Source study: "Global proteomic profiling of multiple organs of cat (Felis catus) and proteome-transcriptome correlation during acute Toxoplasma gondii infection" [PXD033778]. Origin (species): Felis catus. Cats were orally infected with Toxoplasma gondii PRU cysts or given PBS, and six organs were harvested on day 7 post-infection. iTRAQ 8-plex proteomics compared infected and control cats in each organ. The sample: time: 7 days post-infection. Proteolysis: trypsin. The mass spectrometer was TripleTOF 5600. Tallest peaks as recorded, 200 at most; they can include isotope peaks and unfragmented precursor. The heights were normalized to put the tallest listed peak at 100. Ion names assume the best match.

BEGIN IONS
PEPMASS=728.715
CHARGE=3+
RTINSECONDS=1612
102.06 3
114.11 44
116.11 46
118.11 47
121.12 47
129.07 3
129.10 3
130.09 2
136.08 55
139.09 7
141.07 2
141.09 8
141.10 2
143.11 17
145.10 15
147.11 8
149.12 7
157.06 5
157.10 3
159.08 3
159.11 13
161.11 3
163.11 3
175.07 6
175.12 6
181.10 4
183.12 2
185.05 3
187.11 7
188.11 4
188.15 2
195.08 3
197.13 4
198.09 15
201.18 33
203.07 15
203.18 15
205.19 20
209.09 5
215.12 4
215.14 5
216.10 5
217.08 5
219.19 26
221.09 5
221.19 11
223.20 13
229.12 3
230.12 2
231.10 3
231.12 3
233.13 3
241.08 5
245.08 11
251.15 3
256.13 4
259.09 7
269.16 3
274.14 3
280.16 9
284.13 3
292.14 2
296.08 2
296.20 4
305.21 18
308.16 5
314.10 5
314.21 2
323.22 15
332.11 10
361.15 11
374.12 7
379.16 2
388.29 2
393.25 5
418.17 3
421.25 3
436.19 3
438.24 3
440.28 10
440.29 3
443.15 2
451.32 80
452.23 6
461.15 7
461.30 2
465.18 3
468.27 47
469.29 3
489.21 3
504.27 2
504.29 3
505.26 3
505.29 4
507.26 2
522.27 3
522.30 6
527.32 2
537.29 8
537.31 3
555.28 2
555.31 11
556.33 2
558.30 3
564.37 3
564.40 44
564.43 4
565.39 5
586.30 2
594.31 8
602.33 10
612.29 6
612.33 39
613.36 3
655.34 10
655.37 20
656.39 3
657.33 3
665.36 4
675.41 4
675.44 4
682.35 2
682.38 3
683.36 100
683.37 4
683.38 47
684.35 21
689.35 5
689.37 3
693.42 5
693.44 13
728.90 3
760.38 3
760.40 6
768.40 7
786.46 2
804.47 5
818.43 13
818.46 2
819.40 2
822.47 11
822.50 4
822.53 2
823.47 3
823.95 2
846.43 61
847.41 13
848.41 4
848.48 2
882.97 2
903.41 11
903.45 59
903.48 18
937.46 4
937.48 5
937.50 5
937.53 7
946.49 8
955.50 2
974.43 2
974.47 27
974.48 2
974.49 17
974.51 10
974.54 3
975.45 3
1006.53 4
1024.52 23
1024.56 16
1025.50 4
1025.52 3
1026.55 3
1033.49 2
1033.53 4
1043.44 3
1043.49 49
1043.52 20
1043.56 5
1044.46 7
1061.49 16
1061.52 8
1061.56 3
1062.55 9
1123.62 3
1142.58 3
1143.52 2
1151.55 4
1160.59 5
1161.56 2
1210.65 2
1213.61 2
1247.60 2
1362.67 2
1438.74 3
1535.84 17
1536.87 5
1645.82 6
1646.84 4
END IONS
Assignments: 114.11 = tag reporter | 116.11 = tag reporter | 118.11 = tag reporter | 121.12 = tag reporter | 136.08 = immonium Y | 198.09 = internal SGA-H2O | 216.10 = internal SGA | 256.13 = internal SVS-H2O | 274.14 = internal SVS | 305.21 = whole tag | 314.10 = internal SDE-H2O | 332.11 = internal SDE | 374.12 = internal DEE | 379.16 = internal SGAY | 440.28 = a1 | 451.32 = y1 | 461.15 = internal SDEE | 468.27 = b1 | 504.27 = y6-NH3²⁺ | 527.32 = a2 | 537.29 = b2-H2O | 555.31 = b2 | 564.40 = y2 | 594.31 = b3-H2O | 612.33 = b3 | 655.37 = a4 | 665.36 = b4-H2O | 675.44 = y3-H2O | 683.37 = b4 | 693.44 = y3 | 804.47 = y4-H2O | 818.43 = a5 | 822.47 = y4 | 823.47 = y4 isotope | 846.43 = b5 | 903.45 = b6 | 937.50 = y5 | 946.49 = a7 | 974.49 = b7 | 1006.53 = y6-H2O | 1043.52 = b8-H2O | 1061.52 = b8 | 1123.62 = y7 | 1142.58 = b9-H2O | 1160.59 = b9 | 1210.65 = y8 | 1247.60 = b10 | 1362.67 = b11
Top hit: [+304.2054]-YSGAYGASVSDEELK[+304.2054] (secure)
Molecular formula: C82[13C]14H150N22[15N]2O33
Calculated mass: 2183.1208 Da
Share of listed intensity explained: 44%
Cleavages seen: 14 of 14
Protein: Coiled-coil-helix-coiled-coil-helix domain containing 3 (CHCHD3, A0ABI7WKS1)
Taxon: Felis catus
Measured neutral mass: 2183.123 Da
Residues the ladder does not order: none